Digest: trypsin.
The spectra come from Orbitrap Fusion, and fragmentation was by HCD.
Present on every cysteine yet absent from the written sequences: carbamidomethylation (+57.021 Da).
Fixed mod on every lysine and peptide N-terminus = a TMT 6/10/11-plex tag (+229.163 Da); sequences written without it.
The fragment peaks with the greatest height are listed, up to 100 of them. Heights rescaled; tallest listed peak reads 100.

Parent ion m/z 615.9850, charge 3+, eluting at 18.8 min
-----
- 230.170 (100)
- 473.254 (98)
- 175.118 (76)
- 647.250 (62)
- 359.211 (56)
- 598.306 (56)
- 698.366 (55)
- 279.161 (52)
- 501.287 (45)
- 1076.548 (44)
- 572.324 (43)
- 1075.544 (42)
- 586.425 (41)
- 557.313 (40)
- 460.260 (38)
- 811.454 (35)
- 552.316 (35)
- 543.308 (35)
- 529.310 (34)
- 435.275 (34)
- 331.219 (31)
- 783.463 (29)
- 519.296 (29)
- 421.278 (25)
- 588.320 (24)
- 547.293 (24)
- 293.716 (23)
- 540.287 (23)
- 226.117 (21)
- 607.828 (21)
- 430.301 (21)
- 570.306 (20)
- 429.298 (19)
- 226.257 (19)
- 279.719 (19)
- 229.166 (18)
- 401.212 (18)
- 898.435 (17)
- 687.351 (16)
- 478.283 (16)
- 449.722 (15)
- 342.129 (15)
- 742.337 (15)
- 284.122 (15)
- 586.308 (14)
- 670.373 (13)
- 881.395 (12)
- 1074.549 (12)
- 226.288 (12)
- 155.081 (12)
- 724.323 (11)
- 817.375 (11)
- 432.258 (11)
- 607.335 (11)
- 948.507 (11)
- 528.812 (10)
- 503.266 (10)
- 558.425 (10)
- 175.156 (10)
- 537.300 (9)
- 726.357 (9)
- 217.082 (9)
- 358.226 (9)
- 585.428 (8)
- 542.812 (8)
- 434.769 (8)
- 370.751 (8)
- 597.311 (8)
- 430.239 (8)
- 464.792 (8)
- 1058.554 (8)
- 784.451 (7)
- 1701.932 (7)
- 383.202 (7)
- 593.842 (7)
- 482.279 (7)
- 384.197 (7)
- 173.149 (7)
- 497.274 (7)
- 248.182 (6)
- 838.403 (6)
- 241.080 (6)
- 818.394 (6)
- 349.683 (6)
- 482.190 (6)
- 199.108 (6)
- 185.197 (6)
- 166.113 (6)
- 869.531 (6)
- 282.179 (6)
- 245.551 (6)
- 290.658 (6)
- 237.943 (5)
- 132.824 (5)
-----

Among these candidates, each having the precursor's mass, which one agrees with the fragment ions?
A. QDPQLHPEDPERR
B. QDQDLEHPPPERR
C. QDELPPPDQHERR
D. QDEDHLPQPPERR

Option A.

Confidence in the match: 99%
Annotation: {"intact tag": 230.170, "b2+": 473.254, "y1+": 175.118, "b4+": 698.366, "y4++": 279.161, "y4+": 557.313, "y3+": 460.260, "b5+": 811.454, "y2+": 331.219, "y4-NH3+": 540.287, "b3+": 570.306, "y7+": 898.435, "y11++": 687.351, "y7++": 449.722, "int PED": 342.129, "a4+": 670.373, "int PEDPER": 724.323, "b6+": 948.507, "b1+": 358.226, "int PER": 383.202, "y2++": 166.113}